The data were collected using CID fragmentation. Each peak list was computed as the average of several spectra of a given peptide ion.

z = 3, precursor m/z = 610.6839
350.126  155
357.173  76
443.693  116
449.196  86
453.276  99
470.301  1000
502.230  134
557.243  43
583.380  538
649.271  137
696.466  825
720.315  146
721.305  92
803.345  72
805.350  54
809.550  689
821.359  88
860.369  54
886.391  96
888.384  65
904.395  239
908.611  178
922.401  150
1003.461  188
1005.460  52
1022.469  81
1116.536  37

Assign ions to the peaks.
470.301 [y4], 583.380 [y5 +L], 696.466 [y6 +L], 809.550 [y7 +I], 908.611 [y8 +V], 350.126 [b3 +YGE], 449.196 [b4 +V], 649.271 [b6 +AE], 720.315 [b7 +A], 821.359 [b8 +T], 922.401 [b9 +T], 453.276 [y4-17], 803.345 [b8-18], 904.395 [b9-18], 1003.461 [b10-18], 1116.536 [b11-18], 357.173 [int GEVA]

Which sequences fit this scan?
YGEVAEATTVILLPVVR
Confidence: 0.99

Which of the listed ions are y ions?
y4, y5, y6, y7 and y8.

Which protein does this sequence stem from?
Rubisco accumulation factor 1, chloroplastic (RAF1, B4FR29), residues 312 to 328.

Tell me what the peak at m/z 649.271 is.
The m/z 649.271 peak is b6, meaning the first 6 residues (YGEVAE), charge 1+.

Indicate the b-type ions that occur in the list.
b3, b4, b6, b7, b8 and b9.